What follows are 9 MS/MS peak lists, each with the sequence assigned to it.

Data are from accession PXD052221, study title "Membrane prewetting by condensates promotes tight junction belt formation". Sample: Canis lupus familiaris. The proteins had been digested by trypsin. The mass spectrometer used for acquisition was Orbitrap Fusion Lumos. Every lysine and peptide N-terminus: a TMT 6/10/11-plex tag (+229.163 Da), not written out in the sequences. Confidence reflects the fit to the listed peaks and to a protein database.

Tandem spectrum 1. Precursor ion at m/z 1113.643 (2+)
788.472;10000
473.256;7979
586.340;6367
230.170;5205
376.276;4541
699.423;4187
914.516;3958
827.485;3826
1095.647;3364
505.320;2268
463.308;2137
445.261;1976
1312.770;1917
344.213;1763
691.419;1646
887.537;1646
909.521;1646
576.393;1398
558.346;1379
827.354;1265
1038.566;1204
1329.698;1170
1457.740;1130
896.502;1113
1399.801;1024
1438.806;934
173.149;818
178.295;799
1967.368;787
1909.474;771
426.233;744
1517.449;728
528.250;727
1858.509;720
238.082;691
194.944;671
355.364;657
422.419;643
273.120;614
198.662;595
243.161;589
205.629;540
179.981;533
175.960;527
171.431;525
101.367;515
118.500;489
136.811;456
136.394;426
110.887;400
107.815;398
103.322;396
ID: NEIIQSPISQVPSVEK (99%)
Modifications: only the fixed ones; Chemical formula: C93[13C]8H170N22[15N]2O31; Theoretical neutral mass: 2225.2673 Da; Share of listed intensity explained: 69%
What each peak is:
788.472;10000 (y5)
473.256;7979 (b2)
586.340;6367 (b3)
230.170;5205 (cleaved tag)
376.276;4541 (y1)
699.423;4187 (b4)
914.516;3958 (b6)
827.485;3826 (b5)
1095.647;3364 (?)
505.320;2268 (y2)
463.308;2137 (?)
445.261;1976 (a2)
1312.770;1917 (y10)
344.213;1763 (b1)
691.419;1646 (y4)
887.537;1646 (y6)
909.521;1646 (?)
576.393;1398 (?)
558.346;1379 (a3)
827.354;1265 (?)
1038.566;1204 (?)
1329.698;1170 (?)
1457.740;1130 (?)
896.502;1113 (b6-18)
1399.801;1024 (y11)
1438.806;934 (b11)
173.149;818 (?)
178.295;799 (?)
1967.368;787 (?)
1909.474;771 (?)
426.233;744 (int(IQSP))
1517.449;728 (?)
528.250;727 (?)
1858.509;720 (?)
238.082;691 (?)
194.944;671 (?)
355.364;657 (?)
422.419;643 (?)
273.120;614 (?)
198.662;595 (?)
243.161;589 (?)
205.629;540 (?)
179.981;533 (?)
175.960;527 (?)
171.431;525 (?)
101.367;515 (?)
118.500;489 (?)
136.811;456 (?)
136.394;426 (?)
110.887;400 (?)
107.815;398 (?)
103.322;396 (?)

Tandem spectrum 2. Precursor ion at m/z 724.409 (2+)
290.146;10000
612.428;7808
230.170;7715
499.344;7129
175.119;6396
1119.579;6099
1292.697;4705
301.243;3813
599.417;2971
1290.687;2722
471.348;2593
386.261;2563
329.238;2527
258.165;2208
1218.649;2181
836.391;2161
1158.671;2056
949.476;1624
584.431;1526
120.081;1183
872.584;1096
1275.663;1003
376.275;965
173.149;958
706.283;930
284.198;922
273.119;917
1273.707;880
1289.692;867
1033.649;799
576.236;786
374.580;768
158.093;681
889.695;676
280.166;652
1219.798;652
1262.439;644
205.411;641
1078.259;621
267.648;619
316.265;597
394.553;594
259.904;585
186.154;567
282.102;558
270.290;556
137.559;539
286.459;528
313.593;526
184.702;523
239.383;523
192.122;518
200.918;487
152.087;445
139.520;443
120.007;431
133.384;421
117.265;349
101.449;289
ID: VGLILFGNDDR (99%)
Modifications: only the fixed ones; Chemical formula: C62[13C]4H107N16[15N]O19; Theoretical neutral mass: 1446.8034 Da; Share of listed intensity explained: 68%
What each peak is:
290.146;10000 (y2)
612.428;7808 (b4)
230.170;7715 (cleaved tag)
499.344;7129 (b3)
175.119;6396 (y1)
1119.579;6099 (y10)
1292.697;4705 (?)
301.243;3813 (a1)
599.417;2971 (?)
1290.687;2722 (?)
471.348;2593 (a3)
386.261;2563 (b2)
329.238;2527 (b1)
258.165;2208 (?)
1218.649;2181 (?)
836.391;2161 (y7)
1158.671;2056 (b9)
949.476;1624 (y8)
584.431;1526 (a4)
120.081;1183 (imm(F))
872.584;1096 (b6)
1275.663;1003 (?)
376.275;965 (?)
173.149;958 (?)
706.283;930 (y6-17)
284.198;922 (int(GLI))
273.119;917 (y2-17)
1273.707;880 (b10)
1289.692;867 (?)
1033.649;799 (?)
576.236;786 (y5)
374.580;768 (?)
158.093;681 (y1-17)
889.695;676 (?)
280.166;652 (?)
1219.798;652 (?)
1262.439;644 (?)
205.411;641 (?)
1078.259;621 (?)
267.648;619 (?)
316.265;597 (?)
394.553;594 (?)
259.904;585 (?)
186.154;567 (?)
282.102;558 (?)
270.290;556 (?)
137.559;539 (?)
286.459;528 (?)
313.593;526 (?)
184.702;523 (?)
239.383;523 (?)
192.122;518 (?)
200.918;487 (?)
152.087;445 (?)
139.520;443 (?)
120.007;431 (?)
133.384;421 (?)
117.265;349 (?)
101.449;289 (?)

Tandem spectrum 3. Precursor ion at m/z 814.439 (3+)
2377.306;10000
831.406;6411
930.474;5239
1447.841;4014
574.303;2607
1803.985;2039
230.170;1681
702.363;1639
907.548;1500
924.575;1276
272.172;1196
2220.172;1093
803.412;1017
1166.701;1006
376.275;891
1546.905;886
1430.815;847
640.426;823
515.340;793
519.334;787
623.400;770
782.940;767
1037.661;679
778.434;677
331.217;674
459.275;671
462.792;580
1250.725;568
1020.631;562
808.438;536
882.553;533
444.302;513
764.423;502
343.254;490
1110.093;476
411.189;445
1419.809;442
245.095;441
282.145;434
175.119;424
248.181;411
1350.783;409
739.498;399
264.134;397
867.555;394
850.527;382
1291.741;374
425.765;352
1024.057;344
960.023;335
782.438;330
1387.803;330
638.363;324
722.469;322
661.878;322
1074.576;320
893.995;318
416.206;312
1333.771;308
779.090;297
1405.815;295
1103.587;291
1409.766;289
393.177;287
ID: TQDQEVPM[Oxidation]TELGQVVLRPR (99%)
Modifications: oxidation on M8; Chemical formula: C101[13C]4H178N29[15N]O34S; Theoretical neutral mass: 2440.2947 Da; Share of listed intensity explained: 59%; Protein: KIAA1217 (KIAA1217, A0A8P0S9T5)
What each peak is:
2377.306;10000 (?)
831.406;6411 (b5)
930.474;5239 (b6)
1447.841;4014 (y13-64)
574.303;2607 (b3)
1803.985;2039 (?)
230.170;1681 (cleaved tag)
702.363;1639 (b4)
907.548;1500 (y8-17)
924.575;1276 (y8)
272.172;1196 (y2)
2220.172;1093 (?)
803.412;1017 (a5)
1166.701;1006 (y10)
376.275;891 (?)
1546.905;886 (y14-64)
1430.815;847 (?)
640.426;823 (y5)
515.340;793 (?)
519.334;787 (y9^2+)
623.400;770 (y5-17)
782.940;767 (?)
1037.661;679 (y9)
778.434;677 (?)
331.217;674 (b1)
459.275;671 (b2)
462.792;580 (y8^2+)
1250.725;568 (y11-17)
1020.631;562 (y9-17)
808.438;536 (prec-18^3+)
882.553;533 (?)
444.302;513 (?)
764.423;502 (?)
343.254;490 (?)
1110.093;476 (?)
411.189;445 (?)
1419.809;442 (?)
245.095;441 (int(PM[Oxidation]))
282.145;434 (?)
175.119;424 (y1)
248.181;411 (?)
1350.783;409 (y12-64)
739.498;399 (y6)
264.134;397 (?)
867.555;394 (y7)
850.527;382 (y7-17)
1291.741;374 (?)
425.765;352 (y7-17^2+)
1024.057;344 (?)
960.023;335 (?)
782.438;330 (?)
1387.803;330 (?)
638.363;324 (?)
722.469;322 (y6-17)
661.878;322 (?)
1074.576;320 (?)
893.995;318 (?)
416.206;312 (?)
1333.771;308 (?)
779.090;297 (?)
1405.815;295 (?)
1103.587;291 (?)
1409.766;289 (?)
393.177;287 (?)

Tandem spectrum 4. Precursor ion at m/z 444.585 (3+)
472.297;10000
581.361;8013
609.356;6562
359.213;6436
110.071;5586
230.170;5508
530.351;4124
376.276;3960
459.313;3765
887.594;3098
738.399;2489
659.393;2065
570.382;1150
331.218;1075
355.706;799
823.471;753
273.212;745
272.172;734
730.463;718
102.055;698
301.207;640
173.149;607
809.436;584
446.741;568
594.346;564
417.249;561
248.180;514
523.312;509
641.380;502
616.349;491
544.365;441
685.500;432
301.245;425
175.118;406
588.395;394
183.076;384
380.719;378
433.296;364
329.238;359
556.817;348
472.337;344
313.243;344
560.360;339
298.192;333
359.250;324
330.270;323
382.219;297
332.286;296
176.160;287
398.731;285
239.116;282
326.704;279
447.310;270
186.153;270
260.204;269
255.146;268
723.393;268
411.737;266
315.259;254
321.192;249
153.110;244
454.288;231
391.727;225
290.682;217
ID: ELHEAM[Oxidation]K (99%)
Modifications: oxidation on M6; Chemical formula: C52[13C]8H100N12[15N]2O17S; Theoretical neutral mass: 1330.7321 Da; Share of listed intensity explained: 74%
What each peak is:
472.297;10000 (b2)
581.361;8013 (a3)
609.356;6562 (b3)
359.213;6436 (b1)
110.071;5586 (imm(H))
230.170;5508 (cleaved tag)
530.351;4124 (y3-64)
376.276;3960 (y1)
459.313;3765 (y2-64)
887.594;3098 (?)
738.399;2489 (b4)
659.393;2065 (y4-64)
570.382;1150 (?)
331.218;1075 (a1)
355.706;799 (?)
823.471;753 (?)
273.212;745 (?)
272.172;734 (?)
730.463;718 (?)
102.055;698 (imm(E))
301.207;640 (?)
173.149;607 (?)
809.436;584 (b5)
446.741;568 (?)
594.346;564 (y3)
417.249;561 (?)
248.180;514 (?)
523.312;509 (y2)
641.380;502 (?)
616.349;491 (?)
544.365;441 (?)
685.500;432 (?)
301.245;425 (?)
175.118;406 (?)
588.395;394 (?)
183.076;384 (?)
380.719;378 (?)
433.296;364 (?)
329.238;359 (?)
556.817;348 (?)
472.337;344 (?)
313.243;344 (?)
560.360;339 (?)
298.192;333 (?)
359.250;324 (y1-17)
330.270;323 (?)
382.219;297 (?)
332.286;296 (?)
176.160;287 (?)
398.731;285 (?)
239.116;282 (?)
326.704;279 (?)
447.310;270 (?)
186.153;270 (?)
260.204;269 (?)
255.146;268 (?)
723.393;268 (y4)
411.737;266 (?)
315.259;254 (?)
321.192;249 (?)
153.110;244 (?)
454.288;231 (b2-18)
391.727;225 (?)
290.682;217 (?)

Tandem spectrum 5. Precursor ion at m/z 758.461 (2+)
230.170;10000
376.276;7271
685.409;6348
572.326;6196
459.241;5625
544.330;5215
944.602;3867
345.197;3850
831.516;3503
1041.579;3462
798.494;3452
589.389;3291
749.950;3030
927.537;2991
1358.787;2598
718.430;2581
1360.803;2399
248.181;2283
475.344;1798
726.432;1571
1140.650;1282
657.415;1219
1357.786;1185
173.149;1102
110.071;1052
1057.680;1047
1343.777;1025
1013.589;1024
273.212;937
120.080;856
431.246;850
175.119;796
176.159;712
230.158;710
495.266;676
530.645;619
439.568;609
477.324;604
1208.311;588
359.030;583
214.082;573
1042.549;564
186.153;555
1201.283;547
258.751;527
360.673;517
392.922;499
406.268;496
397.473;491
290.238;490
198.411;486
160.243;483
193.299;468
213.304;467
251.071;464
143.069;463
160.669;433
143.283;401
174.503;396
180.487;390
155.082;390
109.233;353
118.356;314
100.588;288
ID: DNILLENVK (99%)
Modifications: only the fixed ones; Chemical formula: C62[13C]8H120N14[15N]2O20; Theoretical neutral mass: 1514.9074 Da; Share of listed intensity explained: 71%
What each peak is:
230.170;10000 (cleaved tag)
376.276;7271 (y1)
685.409;6348 (b4)
572.326;6196 (b3)
459.241;5625 (b2)
544.330;5215 (a3)
944.602;3867 (y6)
345.197;3850 (b1)
831.516;3503 (y5)
1041.579;3462 (b7)
798.494;3452 (b5)
589.389;3291 (y3)
749.950;3030 (prec-17^2+)
927.537;2991 (b6)
1358.787;2598 (?)
718.430;2581 (y4)
1360.803;2399 (?)
248.181;2283 (?)
475.344;1798 (y2)
726.432;1571 (?)
1140.650;1282 (b8)
657.415;1219 (a4)
1357.786;1185 (?)
173.149;1102 (?)
110.071;1052 (?)
1057.680;1047 (y7)
1343.777;1025 (?)
1013.589;1024 (a7)
273.212;937 (?)
120.080;856 (?)
431.246;850 (a2)
175.119;796 (?)
176.159;712 (?)
230.158;710 (?)
495.266;676 (?)
530.645;619 (?)
439.568;609 (?)
477.324;604 (?)
1208.311;588 (?)
359.030;583 (?)
214.082;573 (?)
1042.549;564 (?)
186.153;555 (?)
1201.283;547 (?)
258.751;527 (?)
360.673;517 (?)
392.922;499 (?)
406.268;496 (?)
397.473;491 (?)
290.238;490 (?)
198.411;486 (?)
160.243;483 (?)
193.299;468 (?)
213.304;467 (?)
251.071;464 (?)
143.069;463 (?)
160.669;433 (?)
143.283;401 (?)
174.503;396 (?)
180.487;390 (?)
155.082;390 (?)
109.233;353 (?)
118.356;314 (?)
100.588;288 (?)

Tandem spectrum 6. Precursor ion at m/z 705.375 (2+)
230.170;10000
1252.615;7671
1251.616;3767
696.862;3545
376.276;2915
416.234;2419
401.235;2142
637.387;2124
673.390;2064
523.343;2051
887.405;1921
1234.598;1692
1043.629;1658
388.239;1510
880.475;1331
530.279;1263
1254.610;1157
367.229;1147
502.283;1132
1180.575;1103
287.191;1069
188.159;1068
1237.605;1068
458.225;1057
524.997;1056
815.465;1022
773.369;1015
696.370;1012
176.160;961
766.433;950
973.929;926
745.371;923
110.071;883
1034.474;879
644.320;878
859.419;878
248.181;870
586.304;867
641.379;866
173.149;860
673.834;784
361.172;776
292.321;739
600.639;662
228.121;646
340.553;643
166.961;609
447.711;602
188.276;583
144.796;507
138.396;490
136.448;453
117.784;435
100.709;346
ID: GNENENFK (99%)
Modifications: only the fixed ones; Chemical formula: C55[13C]8H98N14[15N]2O20; Theoretical neutral mass: 1408.7352 Da; Share of listed intensity explained: 44%
What each peak is:
230.170;10000 (cleaved tag)
1252.615;7671 (?)
1251.616;3767 (?)
696.862;3545 (prec-17^2+)
376.276;2915 (y1)
416.234;2419 (?)
401.235;2142 (b2)
637.387;2124 (y3)
673.390;2064 (?)
523.343;2051 (y2)
887.405;1921 (b6)
1234.598;1692 (?)
1043.629;1658 (?)
388.239;1510 (?)
880.475;1331 (y5)
530.279;1263 (b3)
1254.610;1157 (?)
367.229;1147 (?)
502.283;1132 (a3)
1180.575;1103 (?)
287.191;1069 (b1)
188.159;1068 (?)
1237.605;1068 (?)
458.225;1057 (?)
524.997;1056 (?)
815.465;1022 (?)
773.369;1015 (b5)
696.370;1012 (prec-18^2+)
176.160;961 (?)
766.433;950 (y4)
973.929;926 (?)
745.371;923 (a5)
110.071;883 (?)
1034.474;879 (b7)
644.320;878 (b4)
859.419;878 (?)
248.181;870 (?)
586.304;867 (?)
641.379;866 (?)
173.149;860 (?)
673.834;784 (?)
361.172;776 (?)
292.321;739 (?)
600.639;662 (?)
228.121;646 (?)
340.553;643 (?)
166.961;609 (?)
447.711;602 (?)
188.276;583 (?)
144.796;507 (?)
138.396;490 (?)
136.448;453 (?)
117.784;435 (?)
100.709;346 (?)

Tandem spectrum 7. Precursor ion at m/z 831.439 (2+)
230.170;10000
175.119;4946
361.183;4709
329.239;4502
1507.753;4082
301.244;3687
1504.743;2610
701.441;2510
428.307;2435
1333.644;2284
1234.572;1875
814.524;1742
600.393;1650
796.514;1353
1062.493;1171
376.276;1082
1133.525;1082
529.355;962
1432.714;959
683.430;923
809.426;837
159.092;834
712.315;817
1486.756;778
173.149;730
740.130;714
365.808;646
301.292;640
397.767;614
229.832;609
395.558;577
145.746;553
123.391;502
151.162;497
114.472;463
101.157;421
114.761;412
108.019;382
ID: VVTATLWGEDADR (99%)
Modifications: only the fixed ones; Chemical formula: C70[13C]4H117N18[15N]O24; Theoretical neutral mass: 1660.8623 Da; Share of listed intensity explained: 71%; Protein: Replication protein A subunit (RPA1, A0A8P0TI45)
What each peak is:
230.170;10000 (cleaved tag)
175.119;4946 (y1)
361.183;4709 (y3)
329.239;4502 (b1)
1507.753;4082 (?)
301.244;3687 (a1)
1504.743;2610 (?)
701.441;2510 (b5)
428.307;2435 (b2)
1333.644;2284 (y12)
1234.572;1875 (y11)
814.524;1742 (b6)
600.393;1650 (b4)
796.514;1353 (b6-18)
1062.493;1171 (y9)
376.276;1082 (?)
1133.525;1082 (y10)
529.355;962 (b3)
1432.714;959 (?)
683.430;923 (b5-18)
809.426;837 (?)
159.092;834 (imm(W))
712.315;817 (?)
1486.756;778 (?)
173.149;730 (?)
740.130;714 (?)
365.808;646 (?)
301.292;640 (?)
397.767;614 (?)
229.832;609 (?)
395.558;577 (?)
145.746;553 (?)
123.391;502 (?)
151.162;497 (?)
114.472;463 (?)
101.157;421 (?)
114.761;412 (?)
108.019;382 (?)

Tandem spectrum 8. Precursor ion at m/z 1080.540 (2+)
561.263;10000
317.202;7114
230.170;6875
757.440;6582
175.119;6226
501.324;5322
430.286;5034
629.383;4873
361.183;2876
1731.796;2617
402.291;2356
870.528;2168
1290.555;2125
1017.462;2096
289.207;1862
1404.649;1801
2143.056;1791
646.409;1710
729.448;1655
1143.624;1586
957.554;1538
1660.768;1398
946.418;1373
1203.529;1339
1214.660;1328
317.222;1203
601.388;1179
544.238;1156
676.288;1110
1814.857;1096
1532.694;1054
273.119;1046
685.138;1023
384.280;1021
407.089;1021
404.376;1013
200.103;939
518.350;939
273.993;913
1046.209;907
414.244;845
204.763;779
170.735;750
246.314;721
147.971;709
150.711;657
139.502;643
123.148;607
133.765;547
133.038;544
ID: SLAQQLSGEAAQADAEADR (99%)
Modifications: only the fixed ones; Chemical formula: C85[13C]4H147N26[15N]O35; Theoretical neutral mass: 2159.0657 Da; Share of listed intensity explained: 75%
What each peak is:
561.263;10000 (y5)
317.202;7114 (b1)
230.170;6875 (cleaved tag)
757.440;6582 (b5)
175.119;6226 (y1)
501.324;5322 (b3)
430.286;5034 (b2)
629.383;4873 (b4)
361.183;2876 (y3)
1731.796;2617 (?)
402.291;2356 (a2)
870.528;2168 (b6)
1290.555;2125 (y13)
1017.462;2096 (y10)
289.207;1862 (a1)
1404.649;1801 (?)
2143.056;1791 (?)
646.409;1710 (?)
729.448;1655 (a5)
1143.624;1586 (b9)
957.554;1538 (b7)
1660.768;1398 (?)
946.418;1373 (y9)
1203.529;1339 (y12)
1214.660;1328 (b10)
317.222;1203 (?)
601.388;1179 (a4)
544.238;1156 (y5-17)
676.288;1110 (y6)
1814.857;1096 (?)
1532.694;1054 (?)
273.119;1046 (y2-17)
685.138;1023 (?)
384.280;1021 (?)
407.089;1021 (?)
404.376;1013 (?)
200.103;939 (int(AQ))
518.350;939 (?)
273.993;913 (?)
1046.209;907 (?)
414.244;845 (?)
204.763;779 (?)
170.735;750 (?)
246.314;721 (?)
147.971;709 (?)
150.711;657 (?)
139.502;643 (?)
123.148;607 (?)
133.765;547 (?)
133.038;544 (?)

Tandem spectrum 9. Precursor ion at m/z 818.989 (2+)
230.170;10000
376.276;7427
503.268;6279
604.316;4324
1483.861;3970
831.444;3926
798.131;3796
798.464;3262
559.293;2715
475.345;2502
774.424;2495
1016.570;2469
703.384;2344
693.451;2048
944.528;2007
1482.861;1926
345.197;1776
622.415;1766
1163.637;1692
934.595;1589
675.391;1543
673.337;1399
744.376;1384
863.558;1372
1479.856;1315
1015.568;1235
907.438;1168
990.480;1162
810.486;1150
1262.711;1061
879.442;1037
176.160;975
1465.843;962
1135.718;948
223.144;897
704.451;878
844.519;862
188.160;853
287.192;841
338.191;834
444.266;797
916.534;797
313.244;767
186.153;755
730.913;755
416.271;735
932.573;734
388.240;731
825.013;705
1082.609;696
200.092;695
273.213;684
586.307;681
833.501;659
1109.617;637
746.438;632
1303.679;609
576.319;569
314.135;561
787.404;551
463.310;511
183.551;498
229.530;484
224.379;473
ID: GTDTVAGIAFVK (99%)
Modifications: only the fixed ones; Chemical formula: C69[13C]8H127N15[15N]2O21; Theoretical neutral mass: 1635.9602 Da; Share of listed intensity explained: 51%
What each peak is:
230.170;10000 (cleaved tag)
376.276;7427 (y1)
503.268;6279 (b3)
604.316;4324 (b4)
1483.861;3970 (?)
831.444;3926 (b7)
798.131;3796 (?)
798.464;3262 (?)
559.293;2715 (?)
475.345;2502 (y2)
774.424;2495 (b6)
1016.570;2469 (?)
703.384;2344 (b5)
693.451;2048 (y4)
944.528;2007 (b8)
1482.861;1926 (?)
345.197;1776 (?)
622.415;1766 (y3)
1163.637;1692 (?)
934.595;1589 (y7)
675.391;1543 (a5)
673.337;1399 (?)
744.376;1384 (?)
863.558;1372 (y6)
1479.856;1315 (?)
1015.568;1235 (b9)
907.438;1168 (?)
990.480;1162 (?)
810.486;1150 (?)
1262.711;1061 (?)
879.442;1037 (?)
176.160;975 (?)
1465.843;962 (?)
1135.718;948 (?)
223.144;897 (?)
704.451;878 (?)
844.519;862 (?)
188.160;853 (?)
287.192;841 (b1)
338.191;834 (?)
444.266;797 (?)
916.534;797 (a8)
313.244;767 (?)
186.153;755 (?)
730.913;755 (?)
416.271;735 (?)
932.573;734 (?)
388.240;731 (b2)
825.013;705 (?)
1082.609;696 (?)
200.092;695 (?)
273.213;684 (?)
586.307;681 (b4-18)
833.501;659 (?)
1109.617;637 (?)
746.438;632 (?)
1303.679;609 (?)
576.319;569 (a4)
314.135;561 (?)
787.404;551 (?)
463.310;511 (?)
183.551;498 (?)
229.530;484 (?)
224.379;473 (?)